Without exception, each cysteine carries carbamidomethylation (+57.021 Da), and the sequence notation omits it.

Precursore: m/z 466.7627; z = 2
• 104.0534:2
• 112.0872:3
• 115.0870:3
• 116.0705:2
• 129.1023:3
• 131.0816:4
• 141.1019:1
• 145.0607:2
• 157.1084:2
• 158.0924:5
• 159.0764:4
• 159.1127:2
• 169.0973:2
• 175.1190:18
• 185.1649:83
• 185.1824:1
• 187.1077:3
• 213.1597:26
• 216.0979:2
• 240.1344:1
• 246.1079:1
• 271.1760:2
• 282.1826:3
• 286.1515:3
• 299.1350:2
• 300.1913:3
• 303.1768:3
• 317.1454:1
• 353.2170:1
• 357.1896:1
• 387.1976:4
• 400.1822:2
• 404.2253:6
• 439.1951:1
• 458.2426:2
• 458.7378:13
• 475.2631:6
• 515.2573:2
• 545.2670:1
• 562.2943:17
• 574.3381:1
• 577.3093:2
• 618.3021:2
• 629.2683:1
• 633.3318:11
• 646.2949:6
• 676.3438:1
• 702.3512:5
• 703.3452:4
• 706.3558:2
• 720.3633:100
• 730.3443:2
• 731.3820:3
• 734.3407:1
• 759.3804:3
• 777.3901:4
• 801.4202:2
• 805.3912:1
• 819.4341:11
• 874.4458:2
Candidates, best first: {"IVSASATGAR": "99%"}
Modifications: none
Intensity explained: 81%
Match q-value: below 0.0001
Peak labels:
• 104.0534:2 none
• 112.0872:3 imm(R-NH3)
• 115.0870:3 none
• 116.0705:2 none
• 129.1023:3 none
• 131.0816:4 internal SA-CO
• 141.1019:1 none
• 145.0607:2 none
• 157.1084:2 y1-H2O
• 158.0924:5 y1-NH3
• 159.0764:4 internal SA
• 159.1127:2 internal VS-CO
• 169.0973:2 internal VS-H2O
• 175.1190:18 y1
• 185.1649:83 a2
• 185.1824:1 none
• 187.1077:3 internal VS
• 213.1597:26 b2
• 216.0979:2 none
• 240.1344:1 none
• 246.1079:1 internal SAS
• 271.1760:2 none
• 282.1826:3 b3-H2O
• 286.1515:3 y3-NH3
• 299.1350:2 none
• 300.1913:3 b3
• 303.1768:3 y3
• 317.1454:1 internal SASA
• 353.2170:1 b4-H2O
• 357.1896:1 none
• 387.1976:4 y4-NH3
• 400.1822:2 none
• 404.2253:6 y4
• 439.1951:1 none
• 458.2426:2 none
• 458.7378:13 none
• 475.2631:6 y5
• 515.2573:2 none
• 545.2670:1 y6-NH3
• 562.2943:17 y6
• 574.3381:1 none
• 577.3093:2 none
• 618.3021:2 none
• 629.2683:1 none
• 633.3318:11 y7
• 646.2949:6 none
• 676.3438:1 none
• 702.3512:5 y8-H2O
• 703.3452:4 none
• 706.3558:2 none
• 720.3633:100 y8
• 730.3443:2 none
• 731.3820:3 none
• 734.3407:1 none
• 759.3804:3 none
• 777.3901:4 none
• 801.4202:2 y9-H2O
• 805.3912:1 none
• 819.4341:11 y9
• 874.4458:2 none
Another precursor seems to contribute: RAEASMLR (2+), giving b3 357.1896, b5 515.2573, y5 577.3093, b6 646.2949, y6 706.3558, b7 759.3804, y7 777.3901

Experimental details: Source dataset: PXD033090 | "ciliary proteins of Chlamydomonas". Sample organism: Chlamydomonas reinhardtii. Recorded for this sample: strain: 21gr (CC-1690, mt+); genotype: wild type; material: cilia. Digestion protease: trypsin. Mass spectrometer Q Exactive HF, fragmentation HCD.